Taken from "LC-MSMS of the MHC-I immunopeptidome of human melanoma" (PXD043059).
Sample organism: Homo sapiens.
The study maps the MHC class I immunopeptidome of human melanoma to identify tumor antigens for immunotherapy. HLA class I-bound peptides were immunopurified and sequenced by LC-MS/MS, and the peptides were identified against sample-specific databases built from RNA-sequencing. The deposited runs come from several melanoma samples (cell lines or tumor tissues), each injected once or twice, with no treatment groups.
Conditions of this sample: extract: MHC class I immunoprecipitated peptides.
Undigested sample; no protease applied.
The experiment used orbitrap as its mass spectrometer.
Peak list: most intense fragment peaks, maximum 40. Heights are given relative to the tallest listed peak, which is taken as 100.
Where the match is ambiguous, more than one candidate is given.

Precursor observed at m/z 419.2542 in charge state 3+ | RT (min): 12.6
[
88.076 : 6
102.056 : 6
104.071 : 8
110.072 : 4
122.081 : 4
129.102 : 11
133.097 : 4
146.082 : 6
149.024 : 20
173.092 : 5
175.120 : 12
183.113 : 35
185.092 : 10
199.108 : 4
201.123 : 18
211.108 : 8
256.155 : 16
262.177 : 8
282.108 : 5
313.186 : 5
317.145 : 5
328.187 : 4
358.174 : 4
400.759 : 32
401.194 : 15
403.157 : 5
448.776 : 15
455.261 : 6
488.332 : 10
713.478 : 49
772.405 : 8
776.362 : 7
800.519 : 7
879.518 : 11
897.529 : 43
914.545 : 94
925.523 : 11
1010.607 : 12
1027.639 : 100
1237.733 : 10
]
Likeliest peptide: EVINSPKGKKR (99%)
Modifications: none
Precursor mass error: -0.0 ppm
Matched intensity: 66%
Bond coverage: 6 of 10
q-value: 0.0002
Protein: N-acetyltransferase ESCO1 (ESCO1, Q5FWF5)
Species: Homo sapiens
Observed mass: 1254.741 Da
Residues the ladder does not order: E1-V2, P6-K7, G8-K10
Peak annotations: {"102.056": "a1", "175.120": "y1", "185.092": "int(SP)", "201.123": "a2", "211.108": "b2-H2O", "313.186": "int(SPK)", "400.759": "y7++", "448.776": "y8-H2O++", "488.332": "y4", "713.478": "y6", "800.519": "y7", "897.529": "y8-NH3", "914.545": "y8", "1010.607": "y9-NH3", "1027.639": "y9"}